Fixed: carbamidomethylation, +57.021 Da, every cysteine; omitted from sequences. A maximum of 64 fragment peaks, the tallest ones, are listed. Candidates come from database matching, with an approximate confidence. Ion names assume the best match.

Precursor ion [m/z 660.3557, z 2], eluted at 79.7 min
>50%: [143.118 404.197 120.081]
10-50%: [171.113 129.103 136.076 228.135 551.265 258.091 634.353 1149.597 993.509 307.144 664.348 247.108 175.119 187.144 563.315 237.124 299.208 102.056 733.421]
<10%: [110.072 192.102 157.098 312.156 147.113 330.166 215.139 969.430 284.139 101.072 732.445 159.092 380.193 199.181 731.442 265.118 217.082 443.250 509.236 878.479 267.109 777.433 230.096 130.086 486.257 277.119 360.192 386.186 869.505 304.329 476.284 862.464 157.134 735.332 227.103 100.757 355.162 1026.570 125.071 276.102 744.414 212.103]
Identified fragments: 147.113 y1+, 307.144 y2+, 404.197 y3+, 551.265 y4+, 664.348 y5+, 777.433 y6+, 878.479 y7+, 993.509 y8+, 1149.597 y10+, 171.113 b2+, 228.135 b3+, 129.103 y1-H2O+, 130.086 y1-NH3+, 386.186 y3-H2O+, 143.118 a2+, 157.098 VG internal, 187.144 TL-CO internal, 215.139 TL internal, 217.082 DT internal, 230.096 PC-CO internal, 258.091 PC internal, 312.156 DTL-H2O internal, 330.166 DTL internal, 443.250 DTLL internal, 120.081 Imm-F
Candidate: AVGVDTLLFPCK
How sure: 99%
Molecular formula: C60H98N14O17S
Calculated monoisotopic mass: 1318.6955 Da
Precursor error: +1.0 ppm
Explained intensity: 67%
Cleavages seen: 10 of 11
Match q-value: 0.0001
Precursor neutral mass: 1318.697 Da
Order not fixed by the main ion series: A1-V2

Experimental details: The proteins were cleaved with trypsin. Acquisition instrument: Q Exactive.